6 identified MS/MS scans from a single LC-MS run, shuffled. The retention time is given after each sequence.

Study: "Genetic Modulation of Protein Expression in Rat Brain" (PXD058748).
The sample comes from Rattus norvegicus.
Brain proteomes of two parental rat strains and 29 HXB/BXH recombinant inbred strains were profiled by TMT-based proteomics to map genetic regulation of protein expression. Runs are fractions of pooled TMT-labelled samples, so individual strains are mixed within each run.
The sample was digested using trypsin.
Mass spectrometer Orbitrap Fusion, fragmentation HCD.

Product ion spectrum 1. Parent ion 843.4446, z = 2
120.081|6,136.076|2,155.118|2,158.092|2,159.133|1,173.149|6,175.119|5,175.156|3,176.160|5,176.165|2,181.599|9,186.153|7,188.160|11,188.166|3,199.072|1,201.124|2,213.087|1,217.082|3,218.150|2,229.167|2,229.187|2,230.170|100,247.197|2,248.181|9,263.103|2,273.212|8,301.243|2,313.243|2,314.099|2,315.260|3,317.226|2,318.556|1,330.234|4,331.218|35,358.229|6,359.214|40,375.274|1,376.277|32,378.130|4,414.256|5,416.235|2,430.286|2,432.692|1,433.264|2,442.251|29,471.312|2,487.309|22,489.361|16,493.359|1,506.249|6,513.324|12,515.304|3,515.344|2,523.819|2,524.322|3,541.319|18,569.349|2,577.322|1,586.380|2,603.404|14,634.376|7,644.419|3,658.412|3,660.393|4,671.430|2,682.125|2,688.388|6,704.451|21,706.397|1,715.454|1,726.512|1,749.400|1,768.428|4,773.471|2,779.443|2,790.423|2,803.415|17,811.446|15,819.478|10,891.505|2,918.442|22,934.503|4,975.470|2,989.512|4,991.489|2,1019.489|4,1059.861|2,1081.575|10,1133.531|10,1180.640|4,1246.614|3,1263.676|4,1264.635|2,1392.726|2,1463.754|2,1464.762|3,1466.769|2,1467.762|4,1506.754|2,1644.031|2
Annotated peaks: 376.28 y1 +K[TMT6plex]; 489.36 y2 +L; 603.40 y3 +N; 704.45 y4 +T; 819.48 y5 +D; 934.50 y6 +D; 1081.58 y7 +F; 1180.64 y8 +V; 359.21 b1 +[TMT6plex]-E; 506.25 b2 +M[Oxidation]; 586.38 y3-NH3; 1263.68 y9-CH4SO; 442.25 b2-CH4SO; 541.32 b3-CH4SO; 688.39 b4-CH4SO; 803.42 b5-CH4SO; 918.44 b6-CH4SO; 1019.49 b7-CH4SO; 1133.53 b8-CH4SO; 1246.61 b9-CH4SO; 331.22 a1; 577.32 a3; 811.45 p-CH4SO²⁺; 378.13 internal FDD; 120.08 imm F; 230.17 cleaved tag
Interpretation: [TMT6plex]-EM[Oxidation]VFDDTNLK[TMT6plex] - confident, 99%
tR = 35.1 min

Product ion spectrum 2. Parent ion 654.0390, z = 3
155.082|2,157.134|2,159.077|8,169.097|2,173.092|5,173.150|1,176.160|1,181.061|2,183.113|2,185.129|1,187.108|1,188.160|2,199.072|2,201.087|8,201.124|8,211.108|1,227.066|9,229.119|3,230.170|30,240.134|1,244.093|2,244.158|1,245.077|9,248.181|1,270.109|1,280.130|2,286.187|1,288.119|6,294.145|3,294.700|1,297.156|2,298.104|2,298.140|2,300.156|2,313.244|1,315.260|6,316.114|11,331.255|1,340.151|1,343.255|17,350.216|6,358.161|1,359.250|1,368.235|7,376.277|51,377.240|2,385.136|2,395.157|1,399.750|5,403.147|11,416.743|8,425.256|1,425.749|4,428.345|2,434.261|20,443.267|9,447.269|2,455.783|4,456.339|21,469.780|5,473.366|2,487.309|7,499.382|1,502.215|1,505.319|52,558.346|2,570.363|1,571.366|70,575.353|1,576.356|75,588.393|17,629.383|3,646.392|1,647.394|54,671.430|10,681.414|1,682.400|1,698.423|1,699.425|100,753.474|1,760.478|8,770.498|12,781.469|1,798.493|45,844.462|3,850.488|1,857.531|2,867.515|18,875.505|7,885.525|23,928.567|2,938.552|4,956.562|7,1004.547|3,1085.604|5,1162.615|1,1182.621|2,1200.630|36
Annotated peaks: 376.28 y1 +K[TMT6plex]; 505.32 y2 +E; 576.36 y3 +A; 647.39 y4 +A; 760.48 y5 +L; 875.51 y6 +D; 1004.55 y7 +E; 1162.62 y9 +SA; 343.26 b1 +[TMT6plex]-L; 456.34 b2 +L; 571.37 b3 +D; 699.43 b4 +Q; 798.49 b5 +V; 885.53 b6 +S; 956.56 b7 +A; 1085.60 b8 +E; 1200.63 b9 +D; 359.25 y1-NH3; 487.31 y2-H2O; 244.16 y2-H2O²⁺; 558.35 y3-H2O; 629.38 y4-H2O; 681.41 b4-H2O; 682.40 b4-NH3; 781.47 b5-NH3; 867.52 b6-H2O; 938.55 b7-H2O; 1182.62 b9-H2O; 315.26 a1; 428.35 a2; 671.43 a4; 770.50 a5; 857.53 a6; 928.57 a7; 157.13 internal LA-CO; 159.08 internal SA; 169.10 internal VS-H2O; 173.09 internal AE-CO; 185.13 internal LA; 187.11 internal VS; 201.09 internal AE; 201.12 internal LD-CO; 227.07 internal ED-H2O; 229.12 internal LD; 244.09 internal DQ; 245.08 internal ED; 270.11 internal SAE-H2O; 288.12 internal SAE; 298.10 internal AED-H2O; 300.16 internal DLA; 316.11 internal AED; 340.15 internal EDL-H2O; 358.16 internal EDL; 403.15 internal SAED; 230.17 cleaved tag
Interpretation: [TMT6plex]-LLDQVSAEDLAAEK[TMT6plex] - confident, 99%
tR = 45.8 min

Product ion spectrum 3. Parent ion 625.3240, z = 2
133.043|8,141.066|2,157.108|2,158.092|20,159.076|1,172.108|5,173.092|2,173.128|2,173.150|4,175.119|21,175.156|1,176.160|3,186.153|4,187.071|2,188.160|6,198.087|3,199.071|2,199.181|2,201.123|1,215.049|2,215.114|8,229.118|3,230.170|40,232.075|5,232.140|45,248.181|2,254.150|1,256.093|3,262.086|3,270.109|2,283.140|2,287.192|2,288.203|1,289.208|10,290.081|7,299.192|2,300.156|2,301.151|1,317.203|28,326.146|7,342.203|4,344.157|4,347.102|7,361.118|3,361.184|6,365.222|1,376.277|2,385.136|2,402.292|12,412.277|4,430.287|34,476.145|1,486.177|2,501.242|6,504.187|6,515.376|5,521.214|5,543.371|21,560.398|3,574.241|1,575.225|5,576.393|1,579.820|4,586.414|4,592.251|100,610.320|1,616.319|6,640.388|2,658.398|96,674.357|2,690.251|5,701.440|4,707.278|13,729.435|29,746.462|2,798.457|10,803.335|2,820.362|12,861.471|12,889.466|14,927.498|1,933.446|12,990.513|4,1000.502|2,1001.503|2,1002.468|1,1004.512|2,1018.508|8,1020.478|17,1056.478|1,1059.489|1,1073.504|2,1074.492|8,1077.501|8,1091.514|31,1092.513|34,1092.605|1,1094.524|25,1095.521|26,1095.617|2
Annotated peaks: 175.12 y1 +R; 232.14 y2 +G; 361.18 y3 +E; 521.21 y4 +C[Carbamidomethyl]; 592.25 y5 +A; 707.28 y6 +D; 820.36 y7 +L; 933.45 y8 +L; 317.20 b1 +[TMT6plex]-S; 430.29 b2 +L; 543.37 b3 +L; 658.40 b4 +D; 729.44 b5 +A; 889.47 b6 +C[Carbamidomethyl]; 1018.51 b7 +E; 157.11 y1-H2O; 158.09 y1-NH3; 215.11 y2-NH3; 344.16 y3-NH3; 504.19 y4-NH3; 574.24 y5-H2O; 575.23 y5-NH3; 690.25 y6-NH3; 803.34 y7-NH3; 412.28 b2-H2O; 640.39 b4-H2O; 1000.50 b7-H2O; 289.21 a1; 402.29 a2; 515.38 a3; 701.44 a5; 861.47 a6; 990.51 a7; 616.32 p-H2O²⁺; 159.08 internal DA-CO; 187.07 internal DA; 201.12 internal LD-CO; 229.12 internal LD; 232.08 internal AC[Carbamidomethyl]; 262.09 internal C[Carbamidomethyl]E-CO; 290.08 internal C[Carbamidomethyl]E; 300.16 internal LDA; 342.20 internal LLD; 347.10 internal DAC[Carbamidomethyl]; 361.12 internal AC[Carbamidomethyl]E; 476.15 internal DAC[Carbamidomethyl]E; 133.04 imm C(cam); 230.17 cleaved tag; 1001.50 b7-H2O+i
Interpretation: [TMT6plex]-SLLDAC[Carbamidomethyl]EGR - confident, 99%
tR = 25.2 min

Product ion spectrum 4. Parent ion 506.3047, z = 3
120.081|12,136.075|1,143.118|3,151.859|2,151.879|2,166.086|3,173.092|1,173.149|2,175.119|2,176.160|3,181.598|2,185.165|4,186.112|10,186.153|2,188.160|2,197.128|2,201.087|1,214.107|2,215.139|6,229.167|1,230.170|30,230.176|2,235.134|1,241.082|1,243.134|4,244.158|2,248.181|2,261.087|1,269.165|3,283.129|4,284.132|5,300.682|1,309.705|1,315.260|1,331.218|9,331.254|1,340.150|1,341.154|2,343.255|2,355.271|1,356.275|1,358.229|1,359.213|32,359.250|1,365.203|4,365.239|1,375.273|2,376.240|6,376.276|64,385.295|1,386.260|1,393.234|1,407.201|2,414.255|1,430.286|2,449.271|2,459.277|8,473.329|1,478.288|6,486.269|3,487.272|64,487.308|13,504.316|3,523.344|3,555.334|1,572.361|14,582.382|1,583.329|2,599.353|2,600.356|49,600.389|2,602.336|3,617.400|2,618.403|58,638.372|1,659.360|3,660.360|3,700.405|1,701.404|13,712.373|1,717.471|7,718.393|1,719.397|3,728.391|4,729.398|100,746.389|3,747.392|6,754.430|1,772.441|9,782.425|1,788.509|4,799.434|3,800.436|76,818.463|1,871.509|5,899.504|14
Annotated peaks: 376.28 y1 +K[TMT6plex]; 618.40 y3 +LE; 309.71 y3²⁺; 717.47 y4 +V; 788.51 y5 +A; 459.28 y6²⁺ +E; 359.21 b1 +[TMT6plex]-E; 487.27 b2 +Q; 600.36 b3 +L; 729.40 b4 +E; 800.44 b5 +A; 899.50 b6 +V; 359.25 y1-NH3; 487.31 y2-H2O; 244.16 y2-H2O²⁺; 600.39 y3-H2O; 583.33 b3-NH3; 712.37 b4-NH3; 782.43 b5-H2O; 331.22 a1; 572.36 a3; 701.40 a4; 772.44 a5; 871.51 a6; 173.09 internal EA-CO; 201.09 internal EA; 215.14 internal LE-CO; 243.13 internal LE; 230.17 cleaved tag
Interpretation: [TMT6plex]-EQLEAVLEK[TMT6plex] - confident, 99%
tR = 40.8 min

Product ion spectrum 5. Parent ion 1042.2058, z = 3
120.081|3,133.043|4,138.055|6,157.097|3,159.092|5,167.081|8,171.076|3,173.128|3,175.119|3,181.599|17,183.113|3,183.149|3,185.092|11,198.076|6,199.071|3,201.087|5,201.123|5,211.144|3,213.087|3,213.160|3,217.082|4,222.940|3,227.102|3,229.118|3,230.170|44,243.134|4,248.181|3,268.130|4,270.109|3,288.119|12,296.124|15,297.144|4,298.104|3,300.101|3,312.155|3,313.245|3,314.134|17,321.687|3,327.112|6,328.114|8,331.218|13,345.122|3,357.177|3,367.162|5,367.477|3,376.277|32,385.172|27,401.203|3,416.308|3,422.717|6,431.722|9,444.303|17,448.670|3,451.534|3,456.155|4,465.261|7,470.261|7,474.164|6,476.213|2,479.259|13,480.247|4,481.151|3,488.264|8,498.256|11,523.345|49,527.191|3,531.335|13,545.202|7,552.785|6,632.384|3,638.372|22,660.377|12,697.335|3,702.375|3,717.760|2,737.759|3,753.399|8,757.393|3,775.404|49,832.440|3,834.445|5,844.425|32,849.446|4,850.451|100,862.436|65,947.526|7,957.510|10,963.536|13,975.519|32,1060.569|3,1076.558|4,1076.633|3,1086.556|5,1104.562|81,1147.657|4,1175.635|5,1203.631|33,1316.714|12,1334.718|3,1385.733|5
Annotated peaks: 376.28 y1 +K[TMT6plex]; 523.35 y2 +F; 638.37 y3 +D; 753.40 y4 +D; 850.45 y5 +P; 963.54 y6 +I; 1147.66 y8 +AL; 331.22 b1 +[TMT6plex]-T; 444.30 b2 +I; 531.34 b3 +S; 660.38 b4 +E; 775.40 b5 +D; 862.44 b6 +S; 975.52 b7 +I; 1104.56 b8 +E; 1203.63 b9 +V; 1316.71 b10 +L; 832.44 y5-H2O; 757.39 b5-H2O; 844.43 b6-H2O; 957.51 b7-H2O; 1086.56 b8-H2O; 1385.73 b11-H2O; 416.31 a2; 632.38 a4; 834.45 a6; 947.53 a7; 1175.64 a9; 157.10 internal PS-CO; 167.08 internal PS-H2O; 173.13 internal IS-CO; 183.11 internal IS-H2O; 183.15 internal IP-CO; 185.09 internal PS; 199.07 internal SE-H2O; 201.09 internal EA; 201.12 internal IS; 211.14 internal IP; 213.09 internal PD; 213.16 internal VL; 217.08 internal SE; 229.12 internal EV; 243.13 internal IE; 270.11 internal SEA-H2O; 288.12 internal SEA; 296.12 internal PSE-H2O; 314.13 internal PSE; 327.11 internal C[Carbamidomethyl]PS-H2O; 328.11 internal PDD; 345.12 internal C[Carbamidomethyl]PS; 385.17 internal PSEA; 401.20 internal SEAL; 474.16 internal C[Carbamidomethyl]PSE; 498.26 internal PSEAL; 120.08 imm F; 133.04 imm C(cam); 230.17 cleaved tag
Interpretation: [TMT6plex]-TISEDSIEVLSTC[Carbamidomethyl]PSEALIPDDFK[TMT6plex] - confident, 99%
tR = 60.9 min

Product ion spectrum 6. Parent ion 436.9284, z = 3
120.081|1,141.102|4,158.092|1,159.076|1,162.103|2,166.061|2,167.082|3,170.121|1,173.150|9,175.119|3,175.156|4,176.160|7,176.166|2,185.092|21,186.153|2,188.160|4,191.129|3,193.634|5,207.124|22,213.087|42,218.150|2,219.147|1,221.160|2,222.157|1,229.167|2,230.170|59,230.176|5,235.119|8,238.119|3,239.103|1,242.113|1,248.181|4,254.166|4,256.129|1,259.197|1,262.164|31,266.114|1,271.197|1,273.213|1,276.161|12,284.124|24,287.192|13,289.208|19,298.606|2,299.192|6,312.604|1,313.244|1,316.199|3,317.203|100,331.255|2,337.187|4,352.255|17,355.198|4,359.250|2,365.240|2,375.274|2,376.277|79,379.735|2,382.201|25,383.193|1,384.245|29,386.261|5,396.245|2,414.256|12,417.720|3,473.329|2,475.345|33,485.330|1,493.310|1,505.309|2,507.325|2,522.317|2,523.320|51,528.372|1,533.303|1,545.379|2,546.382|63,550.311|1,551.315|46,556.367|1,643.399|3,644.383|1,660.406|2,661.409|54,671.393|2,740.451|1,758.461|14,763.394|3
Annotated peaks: 376.28 y1 +K[TMT6plex]; 475.35 y2 +V; 546.38 y3 +A; 661.41 y4 +D; 758.46 y5 +P; 379.74 y5²⁺; 317.20 b1 +[TMT6plex]-S; 414.26 b2 +P; 551.32 b3 +H; 276.16 b3²⁺; 763.39 b5 +PD; 382.20 b5²⁺; 417.72 b6²⁺ +A; 359.25 y1-NH3; 528.37 y3-H2O; 643.40 y4-H2O; 644.38 y4-NH3; 740.45 y5-H2O; 396.25 b2-H2O; 533.30 b3-H2O; 289.21 a1; 386.26 a2; 523.32 a3; 185.09 internal PD-CO; 207.12 internal PH-CO; 213.09 internal PD; 235.12 internal PH; 284.12 internal PDA; 383.19 internal PDAV; 230.17 cleaved tag
Interpretation: [TMT6plex]-SPHPDAVK[TMT6plex] - confident, 99%
tR = 12.5 min